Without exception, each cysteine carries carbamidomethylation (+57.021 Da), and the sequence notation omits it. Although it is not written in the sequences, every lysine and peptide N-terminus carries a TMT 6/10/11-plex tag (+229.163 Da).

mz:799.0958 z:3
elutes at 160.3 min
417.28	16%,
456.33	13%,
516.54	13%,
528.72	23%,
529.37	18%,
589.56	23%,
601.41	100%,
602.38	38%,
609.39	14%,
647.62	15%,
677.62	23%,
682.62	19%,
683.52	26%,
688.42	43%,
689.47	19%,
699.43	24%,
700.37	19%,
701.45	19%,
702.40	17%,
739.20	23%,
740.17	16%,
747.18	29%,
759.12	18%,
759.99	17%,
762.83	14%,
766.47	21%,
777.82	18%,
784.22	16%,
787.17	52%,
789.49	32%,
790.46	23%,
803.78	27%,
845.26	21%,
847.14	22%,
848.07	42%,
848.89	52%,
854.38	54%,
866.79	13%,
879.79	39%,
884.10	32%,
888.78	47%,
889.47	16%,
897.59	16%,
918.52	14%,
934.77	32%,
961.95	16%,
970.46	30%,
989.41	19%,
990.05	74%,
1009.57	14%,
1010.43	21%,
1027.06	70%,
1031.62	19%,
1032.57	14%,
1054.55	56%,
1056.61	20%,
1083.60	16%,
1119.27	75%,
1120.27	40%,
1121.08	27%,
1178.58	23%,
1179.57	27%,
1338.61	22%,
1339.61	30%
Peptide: FVLSGAN[+0.9840]IM[+15.9949]CPGLTSPGAK
P(correct): 50%
Peak labels:
601.41: y(4)
854.38: b(14)^2
688.42: y(5)
602.38: y(4) isotope
789.49: y(6)
1339.61: b(10)
1179.57: b(9)
739.20: y(12)^2
528.72: y(9)^2
1010.43: b(18)^2 or y(18)^2
1056.61: y(9)
682.62: y(11)^2
689.47: y(5) isotope

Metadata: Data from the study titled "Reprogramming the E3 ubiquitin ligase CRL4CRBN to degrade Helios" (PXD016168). Biological source: Homo sapiens. Sample details: run type: fraction series; strain: Jurkat; material: cells; health: T-cell acute lymphoblastic leukemia cell line; time: 4 hours; tmt channels: vehicle (DMSO) x3, ALV1 1 µM, ALV2 1 µM; fraction: 6. Enzyme: trypsin. Peptides were fragmented with CID and the spectra were recorded on Orbitrap Fusion Lumos. Fragment m/z values are accurate only to about 0.5.